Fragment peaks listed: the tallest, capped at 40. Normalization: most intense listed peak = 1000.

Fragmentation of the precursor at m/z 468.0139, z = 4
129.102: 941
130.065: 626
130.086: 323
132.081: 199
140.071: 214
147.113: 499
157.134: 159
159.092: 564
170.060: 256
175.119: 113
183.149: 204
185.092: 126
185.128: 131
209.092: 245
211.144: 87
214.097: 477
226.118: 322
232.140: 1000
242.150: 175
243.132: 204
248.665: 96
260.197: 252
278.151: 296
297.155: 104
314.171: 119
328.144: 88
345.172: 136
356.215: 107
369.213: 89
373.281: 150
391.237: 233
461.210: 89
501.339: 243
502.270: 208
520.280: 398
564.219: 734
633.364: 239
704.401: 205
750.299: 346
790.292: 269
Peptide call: ANKPITDKLEEEGALLK
Probability: 90%
PTMs: none | Elemental formula: C82H141N21O28 | Intensity explained: 22% | Cleavages seen: 4 of 16 | Protein: Isoleucine--tRNA ligase (ileS, A0A0B6A6A8) | Organism: Priestia megaterium | Precursor neutral mass: 1868.026 Da
Identified fragments: 147.113 (y(1)), 260.197 (y(2)), 373.281 (y(3)), 501.339 (y(5)), 129.102 (y(1)-H2O), 130.086 (y(1)-NH3), 297.155 (b(3)-NH3)
Looks chimeric with: ETALELMK/2 at m/z 467.75, with 278.151 (y(2)), 391.237 (y(3)), 520.280 (y(4)), 633.364 (y(5)), 704.401 (y(6))

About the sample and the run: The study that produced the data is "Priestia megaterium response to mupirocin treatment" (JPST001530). The sample was taken from Priestia megaterium NBRC 15308 = ATCC 14581. Sample details: strain: NBRC 15308 (ATCC 14581). Digestion: trypsin. Mass spectrometer used: Q Exactive.